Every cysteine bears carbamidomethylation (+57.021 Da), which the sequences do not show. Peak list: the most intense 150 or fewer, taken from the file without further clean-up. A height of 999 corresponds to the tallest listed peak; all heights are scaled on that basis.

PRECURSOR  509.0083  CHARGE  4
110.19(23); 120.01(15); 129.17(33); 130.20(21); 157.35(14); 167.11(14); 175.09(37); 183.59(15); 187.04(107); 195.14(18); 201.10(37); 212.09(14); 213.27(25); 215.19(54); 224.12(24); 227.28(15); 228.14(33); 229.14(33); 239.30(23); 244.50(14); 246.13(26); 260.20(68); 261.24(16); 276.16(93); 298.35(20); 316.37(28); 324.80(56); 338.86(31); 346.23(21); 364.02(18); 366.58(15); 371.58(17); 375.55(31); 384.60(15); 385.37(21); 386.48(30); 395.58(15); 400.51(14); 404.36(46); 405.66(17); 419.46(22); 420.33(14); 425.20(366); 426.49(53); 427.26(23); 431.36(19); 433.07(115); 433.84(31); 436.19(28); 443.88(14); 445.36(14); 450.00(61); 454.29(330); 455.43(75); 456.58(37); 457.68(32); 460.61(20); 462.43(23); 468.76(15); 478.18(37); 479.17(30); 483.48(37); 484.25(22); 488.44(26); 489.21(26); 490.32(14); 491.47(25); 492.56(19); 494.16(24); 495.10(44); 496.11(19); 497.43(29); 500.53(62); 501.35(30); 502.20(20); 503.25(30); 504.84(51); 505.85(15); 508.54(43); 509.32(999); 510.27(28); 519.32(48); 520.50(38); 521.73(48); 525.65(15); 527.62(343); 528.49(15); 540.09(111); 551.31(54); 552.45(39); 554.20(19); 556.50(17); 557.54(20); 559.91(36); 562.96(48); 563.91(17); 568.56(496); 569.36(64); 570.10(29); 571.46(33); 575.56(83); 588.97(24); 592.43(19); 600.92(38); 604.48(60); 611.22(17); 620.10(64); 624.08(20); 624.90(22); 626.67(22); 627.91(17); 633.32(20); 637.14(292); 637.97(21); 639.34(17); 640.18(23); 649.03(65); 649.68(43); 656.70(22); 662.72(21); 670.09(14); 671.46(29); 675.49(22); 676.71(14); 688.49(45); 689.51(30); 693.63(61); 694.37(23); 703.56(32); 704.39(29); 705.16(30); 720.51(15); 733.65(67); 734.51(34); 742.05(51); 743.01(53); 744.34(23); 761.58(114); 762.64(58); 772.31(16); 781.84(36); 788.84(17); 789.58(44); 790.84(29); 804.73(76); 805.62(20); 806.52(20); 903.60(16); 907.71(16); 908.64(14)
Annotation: y4 at 519.32; y4++ at 260.20; y9++ at 540.09; y11++ +HG at 637.14; y11+++ at 425.20; y13++ +PI at 742.05; y13+++ at 495.10; y14+++ +P at 527.62; b2 +RA at 228.14; b4 +PE at 454.29; b5 +P at 551.31; b5++ at 276.16; b7 +PI at 761.58; b8++ +H at 450.00; b12++ at 620.10; y10++ or b16+++ at 568.56; precursor-H2O++++ at 504.84; imm H at 110.19; b4 13C at 455.43; b7 13C at 762.64
Sequence: RAPEPPIHGPEGFEGMRR
Est. probability: 0.99
Mods: none
Elemental formula: C88H137N29O25S
Precursor mass error: -1.0 ppm
Explained intensity: 37%
Bonds covered: 8 of 17
Taxon: Methylorubrum extorquens

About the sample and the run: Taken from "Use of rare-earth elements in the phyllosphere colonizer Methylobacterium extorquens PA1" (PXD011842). Organism of origin: Methylorubrum extorquens PA1. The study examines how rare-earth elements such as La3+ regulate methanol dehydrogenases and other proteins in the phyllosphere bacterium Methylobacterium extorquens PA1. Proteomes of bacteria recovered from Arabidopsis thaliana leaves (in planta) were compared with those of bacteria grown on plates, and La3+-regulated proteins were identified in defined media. The sample: strain: PA1; material: bacterial cells. Protease for the digest: trypsin. Instrument = Orbitrap Fusion; fragmentation = HCD. Low-resolution MS/MS; allow 0.5 m/z on fragment masses.